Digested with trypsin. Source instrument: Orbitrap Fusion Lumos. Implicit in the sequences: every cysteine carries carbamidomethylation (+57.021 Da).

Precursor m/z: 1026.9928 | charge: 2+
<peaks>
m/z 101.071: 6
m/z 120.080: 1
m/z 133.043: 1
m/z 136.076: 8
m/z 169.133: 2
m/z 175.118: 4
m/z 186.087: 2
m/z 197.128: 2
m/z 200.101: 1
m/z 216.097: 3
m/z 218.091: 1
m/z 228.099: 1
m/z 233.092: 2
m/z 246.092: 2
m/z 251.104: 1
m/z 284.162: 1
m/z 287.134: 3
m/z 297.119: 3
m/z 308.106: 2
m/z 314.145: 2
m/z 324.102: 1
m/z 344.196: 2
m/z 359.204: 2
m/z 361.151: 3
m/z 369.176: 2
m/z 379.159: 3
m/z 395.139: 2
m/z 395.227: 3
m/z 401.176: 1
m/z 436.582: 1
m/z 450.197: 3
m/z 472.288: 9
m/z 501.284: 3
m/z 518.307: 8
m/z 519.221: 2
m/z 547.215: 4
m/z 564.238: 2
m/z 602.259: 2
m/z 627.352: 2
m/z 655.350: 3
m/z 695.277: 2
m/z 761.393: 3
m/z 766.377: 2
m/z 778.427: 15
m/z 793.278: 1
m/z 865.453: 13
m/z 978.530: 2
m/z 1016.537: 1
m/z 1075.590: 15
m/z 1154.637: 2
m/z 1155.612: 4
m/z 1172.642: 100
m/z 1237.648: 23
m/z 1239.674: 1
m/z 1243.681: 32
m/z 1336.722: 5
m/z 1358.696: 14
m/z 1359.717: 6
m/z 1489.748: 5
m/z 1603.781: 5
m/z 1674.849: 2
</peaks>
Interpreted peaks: 175.118 -> y1, 518.307 -> y4, 778.427 -> y6, 865.453 -> y7, 978.530 -> y8, 1075.590 -> y9, 1172.642 -> y10, 1243.681 -> y11, 1358.696 -> y12, 1489.748 -> y13, 1603.781 -> y14, 251.104 -> b2, 379.159 -> b3, 450.197 -> b4, 564.238 -> b5, 695.277 -> b6, 501.284 -> y4-17, 761.393 -> y6-17, 1154.637 -> y10-18, 1155.612 -> y10-17, 233.092 -> b2-18, 361.151 -> b3-18, 547.215 -> b5-17, 793.278 -> b7-17, 186.087 -> int. AN, 200.101 -> int. QA, 216.097 -> int. SQ, 246.092 -> int. NM, 287.134 -> int. SQA, 314.145 -> int. QAN, 344.196 -> int. PFV, 395.227 -> int. PPLS, 401.176 -> int. SQAN, 101.071 -> immonium Q, 120.080 -> immonium F, 136.076 -> immonium Y
Plausible peptides:
* YSQANMDAPPLSPYPFVR (almost certain, 99%)
Modified residues: none
Elemental formula: C94H137N23O27S
Theoretical neutral mass: 2051.9775 Da
Precursor mass error: -3.1 ppm
Matched intensity: 78%
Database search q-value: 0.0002
Stretches of unproven order: Y1-S2, P13-Y14, P15-V17